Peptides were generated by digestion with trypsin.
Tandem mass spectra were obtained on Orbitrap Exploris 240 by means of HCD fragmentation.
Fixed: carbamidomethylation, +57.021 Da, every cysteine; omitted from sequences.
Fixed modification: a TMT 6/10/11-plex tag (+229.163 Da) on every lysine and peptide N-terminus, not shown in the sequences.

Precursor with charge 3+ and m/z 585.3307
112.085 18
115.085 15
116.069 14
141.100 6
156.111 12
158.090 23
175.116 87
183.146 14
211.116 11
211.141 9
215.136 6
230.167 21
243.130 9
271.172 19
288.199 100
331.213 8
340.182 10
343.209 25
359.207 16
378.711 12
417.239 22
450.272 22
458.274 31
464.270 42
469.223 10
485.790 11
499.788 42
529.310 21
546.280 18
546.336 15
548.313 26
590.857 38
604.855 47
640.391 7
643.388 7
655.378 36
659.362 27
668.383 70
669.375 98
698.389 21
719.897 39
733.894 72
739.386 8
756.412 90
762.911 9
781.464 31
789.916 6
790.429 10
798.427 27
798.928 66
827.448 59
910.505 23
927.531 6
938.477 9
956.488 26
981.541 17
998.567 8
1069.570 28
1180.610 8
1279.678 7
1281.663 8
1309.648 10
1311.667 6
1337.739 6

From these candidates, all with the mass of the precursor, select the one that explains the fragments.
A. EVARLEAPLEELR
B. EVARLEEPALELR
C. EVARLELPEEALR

Option: A; peptide: EVARLEAPLEELR. Matched b and y ions per candidate: 24 for A, 16 for B and 13 for C.

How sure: near certain
Ion assignments: 175.116 -> y1, 288.199 -> y2, 417.239 -> y3, 546.280 -> y4, 659.362 -> y5, 756.412 -> y6, 378.711 -> y6++, 827.448 -> y7, 956.488 -> y8, 1069.570 -> y9, 698.389 -> y12++, 359.207 -> b1, 458.274 -> b2, 529.310 -> b3, 343.209 -> b4++, 927.531 -> b6, 464.270 -> b6++, 998.567 -> b7, 499.788 -> b7++, 548.313 -> b8++, 604.855 -> b9++, 1337.739 -> b10, 669.375 -> b10++, 733.894 -> b11++, 790.429 -> b12++, 158.090 -> y1-NH3, 271.172 -> y2-NH3, 739.386 -> y6-NH3, 938.477 -> y8-H2O, 1279.678 -> y11-NH3, 668.383 -> b4-NH3, 781.464 -> b5-NH3, 910.505 -> b6-NH3, 981.541 -> b7-NH3, 331.213 -> a1, 183.146 -> internal PL-CO, 211.141 -> internal PL, 215.136 -> internal LE-CO, 243.130 -> internal LE, 340.182 -> internal PLE, 469.223 -> internal PLEE, 112.085 -> imm R-NH3, 230.167 -> cleaved tag